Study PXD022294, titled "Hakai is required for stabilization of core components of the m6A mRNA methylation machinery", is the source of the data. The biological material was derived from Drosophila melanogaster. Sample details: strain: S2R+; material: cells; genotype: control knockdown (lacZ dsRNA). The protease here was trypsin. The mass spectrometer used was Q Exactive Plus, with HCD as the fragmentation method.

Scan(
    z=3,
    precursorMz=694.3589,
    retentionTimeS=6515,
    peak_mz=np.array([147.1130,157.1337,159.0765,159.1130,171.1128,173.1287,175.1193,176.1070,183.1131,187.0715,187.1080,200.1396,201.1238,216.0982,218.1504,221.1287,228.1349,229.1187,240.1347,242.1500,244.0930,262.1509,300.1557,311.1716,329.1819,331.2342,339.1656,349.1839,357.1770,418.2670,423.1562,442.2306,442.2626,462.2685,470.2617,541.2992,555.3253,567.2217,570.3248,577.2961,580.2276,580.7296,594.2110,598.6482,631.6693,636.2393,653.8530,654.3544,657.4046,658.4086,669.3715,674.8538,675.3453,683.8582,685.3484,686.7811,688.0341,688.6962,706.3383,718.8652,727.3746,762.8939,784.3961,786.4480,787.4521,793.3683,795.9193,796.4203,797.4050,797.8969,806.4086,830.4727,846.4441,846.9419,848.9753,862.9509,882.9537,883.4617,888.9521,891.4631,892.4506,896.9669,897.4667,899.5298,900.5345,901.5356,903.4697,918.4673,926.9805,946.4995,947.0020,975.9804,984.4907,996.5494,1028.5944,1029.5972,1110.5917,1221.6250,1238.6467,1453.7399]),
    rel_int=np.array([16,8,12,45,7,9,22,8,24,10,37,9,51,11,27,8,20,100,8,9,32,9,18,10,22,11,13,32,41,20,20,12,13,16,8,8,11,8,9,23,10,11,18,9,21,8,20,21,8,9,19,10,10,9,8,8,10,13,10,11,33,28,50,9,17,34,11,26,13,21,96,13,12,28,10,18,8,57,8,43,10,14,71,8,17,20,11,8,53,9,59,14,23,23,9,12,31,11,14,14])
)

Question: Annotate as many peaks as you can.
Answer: 147.1130: y1; 159.0765: internal SA; 171.1128: internal GL; 187.0715: internal DA; 200.1396: y2-H2O; 201.1238: a2; 216.0982: internal SQ; 218.1504: y2; 228.1349: internal NL; 229.1187: b2; 242.1500: internal AGL; 244.0930: internal DAG; 300.1557: b3; 329.1819: a4; 331.2342: y3; 339.1656: b4-H2O; 357.1770: b4; 418.2670: y4; 442.2306: internal NLVD; 470.2617: b5; 555.3253: y5; 669.3715: y6; 674.8538: y12-H2O^2; 675.3453: y12-NH3^2; 683.8582: y12^2; 718.8652: y13-NH3^2; 727.3746: y13^2; 762.8939: y14^2; 784.3961: y7; 797.4050: y15-H2O^2; 797.8969: y15-NH3^2; 806.4086: y15^2; 862.9509: y16^2; 882.9537: y17-NH3^2; 883.4617: y8; 891.4631: y17^2; 918.4673: y18-NH3^2; 926.9805: y18^2; 975.9804: y19-NH3^2; 984.4907: y19^2; 996.5494: y9; 1110.5917: y10; 1221.6250: y11-NH3; 1238.6467: y11; 1453.7399: y13

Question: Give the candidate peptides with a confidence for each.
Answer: IDAGLSASQQNLVDNHSIAK
Estimated confidence: 99%

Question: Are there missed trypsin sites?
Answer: No, none.

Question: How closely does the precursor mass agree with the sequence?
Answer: 0.0 ppm, based on a calculated m/z of 694.3589.

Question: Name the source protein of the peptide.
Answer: Spectrin alpha chain (alpha-Spec, P13395), residues 1027 to 1046.

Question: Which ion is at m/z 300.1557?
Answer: For m/z 300.1557, the assignment is b3: the first 3 residues (IDA), charge 1+.